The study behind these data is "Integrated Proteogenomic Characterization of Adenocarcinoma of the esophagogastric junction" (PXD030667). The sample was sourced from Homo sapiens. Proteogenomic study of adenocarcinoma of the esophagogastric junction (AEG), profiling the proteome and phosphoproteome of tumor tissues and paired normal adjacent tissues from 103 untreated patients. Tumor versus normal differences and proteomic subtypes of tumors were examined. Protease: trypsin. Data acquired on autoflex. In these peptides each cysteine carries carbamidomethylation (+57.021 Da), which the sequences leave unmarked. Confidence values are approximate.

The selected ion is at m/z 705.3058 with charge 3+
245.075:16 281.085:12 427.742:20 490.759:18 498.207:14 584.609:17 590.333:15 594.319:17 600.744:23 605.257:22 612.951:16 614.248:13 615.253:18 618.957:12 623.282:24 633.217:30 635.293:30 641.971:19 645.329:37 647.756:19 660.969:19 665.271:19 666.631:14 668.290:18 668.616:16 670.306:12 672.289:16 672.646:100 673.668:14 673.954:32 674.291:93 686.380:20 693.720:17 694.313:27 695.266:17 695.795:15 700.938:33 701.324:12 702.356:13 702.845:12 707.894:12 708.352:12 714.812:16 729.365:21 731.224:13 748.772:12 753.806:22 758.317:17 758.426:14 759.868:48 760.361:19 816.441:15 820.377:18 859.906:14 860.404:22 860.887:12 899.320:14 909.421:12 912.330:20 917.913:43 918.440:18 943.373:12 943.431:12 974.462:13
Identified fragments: 281.085 (b2), 594.319 (y11++), 600.744 (b11-H3PO4++), 665.271 (b12-H3PO4++), 672.646 (parent-H3PO4+++), 702.356 (y13++), 714.812 (b13-H3PO4++), 758.317 (b14-H3PO4++), 759.868 (y14++), 816.441 (y8), 859.906 (y16++), 860.404 (y16++ M+1), 943.373 (b9-H3PO4)
Proposed sequence: S[Phospho]LDEADSENKEEVSPLGSK
Certainty: very high, 99%
Elemental formula: C83H137N22O40P | Calculated mass: 2112.9100 Da | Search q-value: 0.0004 | Protein match: FYVE, RhoGEF and PH domain-containing protein 6 (FGD6, Q6ZV73) | Taxon: Homo sapiens | Measured neutral mass: 2112.896 Da | Order taken from the database: S1-L2, E4-A5, S7-E8, N9-E11, E12-K19